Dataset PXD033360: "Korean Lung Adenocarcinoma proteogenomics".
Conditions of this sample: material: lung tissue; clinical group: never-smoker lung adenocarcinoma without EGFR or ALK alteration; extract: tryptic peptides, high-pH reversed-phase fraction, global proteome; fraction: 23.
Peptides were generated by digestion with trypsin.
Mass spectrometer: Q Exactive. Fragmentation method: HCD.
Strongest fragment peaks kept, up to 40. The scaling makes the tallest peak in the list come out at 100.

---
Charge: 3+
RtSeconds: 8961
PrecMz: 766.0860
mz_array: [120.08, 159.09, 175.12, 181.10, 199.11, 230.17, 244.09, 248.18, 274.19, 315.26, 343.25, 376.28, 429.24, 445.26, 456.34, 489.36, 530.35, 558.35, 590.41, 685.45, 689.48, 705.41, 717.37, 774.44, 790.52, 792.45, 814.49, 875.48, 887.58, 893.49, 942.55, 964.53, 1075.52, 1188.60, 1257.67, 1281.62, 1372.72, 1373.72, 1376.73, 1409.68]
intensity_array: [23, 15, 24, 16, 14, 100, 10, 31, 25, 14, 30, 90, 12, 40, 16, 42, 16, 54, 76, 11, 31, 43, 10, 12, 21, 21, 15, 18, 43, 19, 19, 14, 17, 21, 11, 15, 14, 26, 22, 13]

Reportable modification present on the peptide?
Yes. To report: a TMT 6/10/11-plex tag on the N-terminus, deamidation on N10 and a TMT 6/10/11-plex tag on K17.

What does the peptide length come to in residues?
Number of residues: 17.

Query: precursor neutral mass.
2295.236 Da [(m/z − 1.00728) × 3].

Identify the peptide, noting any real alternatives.
(tmt)-SQIFSTASDN(deam)QPTVTIK(tmt) [95%]

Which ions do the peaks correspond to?
120.08 -> imm F | 181.10 -> internal PT-H2O | 199.11 -> internal PT | 230.17 -> cleaved tag | 244.09 -> internal N(deam)Q | 376.28 -> y1 | 445.26 -> b2 | 489.36 -> y2 | 530.35 -> a3 | 558.35 -> b3 | 590.41 -> y3 | 689.48 -> y4 | 705.41 -> b4 | 774.44 -> b5-H2O | 790.52 -> y5 | 792.45 -> b5 | 875.48 -> b6-H2O | 887.58 -> y6 | 893.49 -> b6 | 964.53 -> b7 | 1281.62 -> b10 | 1409.68 -> b11

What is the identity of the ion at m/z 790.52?
The signal at m/z 790.52 is annotated y5: the last 5 residues (TVTIK), charge 1+.